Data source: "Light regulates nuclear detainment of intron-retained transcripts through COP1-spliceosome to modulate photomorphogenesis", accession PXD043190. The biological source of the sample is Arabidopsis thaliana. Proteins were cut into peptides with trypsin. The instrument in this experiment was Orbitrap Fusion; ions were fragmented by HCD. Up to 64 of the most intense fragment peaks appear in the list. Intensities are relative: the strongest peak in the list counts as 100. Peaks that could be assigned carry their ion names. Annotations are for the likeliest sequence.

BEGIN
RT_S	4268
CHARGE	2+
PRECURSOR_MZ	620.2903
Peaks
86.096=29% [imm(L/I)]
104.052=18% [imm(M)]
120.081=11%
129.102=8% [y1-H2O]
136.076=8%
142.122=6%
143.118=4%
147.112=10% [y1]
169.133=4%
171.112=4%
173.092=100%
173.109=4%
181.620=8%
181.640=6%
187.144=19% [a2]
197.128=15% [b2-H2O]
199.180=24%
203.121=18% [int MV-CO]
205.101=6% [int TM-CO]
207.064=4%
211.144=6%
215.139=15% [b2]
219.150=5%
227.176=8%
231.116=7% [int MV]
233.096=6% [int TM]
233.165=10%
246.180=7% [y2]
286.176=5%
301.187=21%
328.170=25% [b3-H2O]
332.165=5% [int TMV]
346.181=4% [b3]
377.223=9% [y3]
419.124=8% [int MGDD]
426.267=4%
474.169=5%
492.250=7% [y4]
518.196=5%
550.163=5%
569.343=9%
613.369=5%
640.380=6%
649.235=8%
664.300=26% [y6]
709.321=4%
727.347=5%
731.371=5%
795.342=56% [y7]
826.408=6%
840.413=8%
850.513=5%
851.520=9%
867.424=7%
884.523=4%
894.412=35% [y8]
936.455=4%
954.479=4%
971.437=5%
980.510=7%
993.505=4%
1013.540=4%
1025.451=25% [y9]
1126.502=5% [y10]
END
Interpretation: LTMVMGDDMVK [confident, 99%]
Monoisotopic mass: 1238.5709 Da; Precursor error: -3.9 ppm; Intensity explained: 50%; Backbone bonds with an ion: 9 of 10; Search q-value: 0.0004; Termini: one end was not made by the enzyme; Residues the ladder does not order: G6-D7